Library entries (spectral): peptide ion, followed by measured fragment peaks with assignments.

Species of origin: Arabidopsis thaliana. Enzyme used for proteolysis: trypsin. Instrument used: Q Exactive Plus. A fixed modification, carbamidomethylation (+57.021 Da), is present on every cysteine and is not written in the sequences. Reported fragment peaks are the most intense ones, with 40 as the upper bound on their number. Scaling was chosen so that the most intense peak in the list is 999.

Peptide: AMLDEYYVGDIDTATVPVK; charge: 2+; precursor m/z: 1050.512
147.112	216 "y1"
159.091	305
159.113	166
175.089	275 "a2"
178.053	192
203.084	332 "b2"
210.025	555
213.160	130
245.076	154 "int DE"
261.090	160
334.155	152
343.234	915 "y3"
358.160	262 "int LDE"
408.141	219 "int DEY"
430.231	151
431.196	175 "b4"
442.299	204 "y4"
473.244	251
560.239	158 "b5"
571.209	148
723.298	164 "b6"
755.359	190
830.459	177 "y8"
927.469	141
963.460	421
1041.503	175 "p-H2O++"
1064.486	140
1115.592	999 "y11"
1129.544	393
1165.543	185
1214.658	617 "y12"
1276.599	146
1280.573	371
1351.620	323
1377.731	525 "y13"
1444.532	133
1514.683	259
1540.792	206 "y14"
1628.747	143
1839.944	278
ID confidence: secure, 99%

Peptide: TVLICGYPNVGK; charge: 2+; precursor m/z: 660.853
92.017	90
101.071	113
104.017	483
104.053	60
110.072	69
120.081	133
129.102	304 "y1-H2O"
130.086	62 "y1-NH3"
134.993	74
136.075	115 "imm. Y"
147.113	111 "y1"
160.043	57
165.004	244
173.129	374 "a2"
175.118	90
176.020	67
178.053	225
199.180	147
201.124	421 "b2"
210.025	999
212.021	58
212.041	53
226.118	120
234.145	59
244.129	75
256.012	72
284.007	96
314.206	185 "b3"
381.119	55 "int CGY"
446.270	61
514.301	245 "y5"
633.282	52
734.373	113 "y7"
746.368	95
764.426	58
893.432	72
894.417	274 "y8"
905.521	115
1007.492	99 "y9"
1120.575	67 "y10"
ID confidence: secure, 99%

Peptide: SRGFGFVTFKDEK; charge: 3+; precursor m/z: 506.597
110.072	118
120.081	463 "imm. F"
125.096	74
129.103	999 "y1-H2O"
130.087	114 "y1-NH3"
136.076	90
142.069	178
147.113	147 "y1"
159.092	130
175.120	69
178.054	124
185.165	533
186.124	250
210.025	264
212.041	68
213.160	63
240.135	63
258.145	156 "y2-H2O"
264.987	87
276.156	101 "y2"
312.667	132
333.192	136
391.186	86 "y3"
419.995	124
420.993	62
448.231	62 "b4"
492.246	80 "int TFKD"
519.277	78 "y4"
544.282	68
621.816	87 "b11++"
624.318	155
652.322	429 "b6"
653.836	183
666.344	103 "y5"
675.317	64
723.393	78 "a7"
724.385	76
751.385	94 "b7"
767.392	229 "y6"
1007.503	375
ID confidence: secure, 99%